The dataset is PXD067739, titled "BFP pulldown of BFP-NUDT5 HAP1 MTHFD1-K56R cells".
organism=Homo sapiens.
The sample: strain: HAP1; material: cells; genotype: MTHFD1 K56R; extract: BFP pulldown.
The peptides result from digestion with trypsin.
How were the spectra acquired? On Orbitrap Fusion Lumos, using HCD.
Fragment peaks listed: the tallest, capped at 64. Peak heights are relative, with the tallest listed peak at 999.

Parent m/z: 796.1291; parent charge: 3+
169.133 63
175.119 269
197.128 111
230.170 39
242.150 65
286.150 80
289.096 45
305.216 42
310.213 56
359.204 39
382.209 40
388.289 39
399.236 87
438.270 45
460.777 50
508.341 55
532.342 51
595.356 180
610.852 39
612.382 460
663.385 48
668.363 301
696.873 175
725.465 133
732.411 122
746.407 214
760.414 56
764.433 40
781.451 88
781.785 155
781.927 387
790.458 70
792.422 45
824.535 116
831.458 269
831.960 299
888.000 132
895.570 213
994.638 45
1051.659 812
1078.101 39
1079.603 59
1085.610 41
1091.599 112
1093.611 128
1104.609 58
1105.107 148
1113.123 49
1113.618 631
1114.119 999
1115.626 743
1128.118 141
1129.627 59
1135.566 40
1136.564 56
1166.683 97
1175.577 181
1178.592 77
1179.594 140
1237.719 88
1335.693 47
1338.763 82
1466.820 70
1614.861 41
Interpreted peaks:
| m/z | ion |
|---|---|
| 175.12 | y1 +R |
| 612.38 | y5 |
| 725.47 | y6 +I |
| 824.54 | y7 +V |
| 895.57 | y8 +A |
| 994.64 | y9 +V |
| 1051.66 | y10 +G |
| 1166.68 | y11 +D |
| 1237.72 | y12 +A |
| 1338.76 | y13 +T |
| 1466.82 | y14 +Q |
| 359.20 | b3 +TTR |
| 460.78 | b5^2 +K[+304.2071]E |
| 610.85 | b8^2 +QTA |
| 668.36 | b9^2 +D |
| 696.87 | b10^2 +G |
| 746.41 | b11^2 +V |
| 781.93 | b12^2 +A |
| 831.46 | b13^2 +V |
| 888.00 | b14^2 +I |
| 286.15 | y2-NH3 |
| 399.24 | y3-NH3 |
| 595.36 | y5-NH3 |
| 790.46 | precursor-NH3^3 |
| 169.13 | internal PV-CO |
| 197.13 | internal PV |
| 242.15 | internal LQ |
| 310.21 | internal VIP |
| 438.27 | internal PVLQ |
| 305.22 | tag ion |
| 831.96 | b13^2 13C |
Peptide matches:
#1 TTRK[+304.2071]EQTADGVAVIPVLQR [99%]
Molecular formula: C97[13C]7H181N29[15N]2O32
Backbone bonds with an ion: 12 of 18
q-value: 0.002
Protein match: ADP-sugar pyrophosphatase (NUDT5, Q9UKK9)
Location: 52-70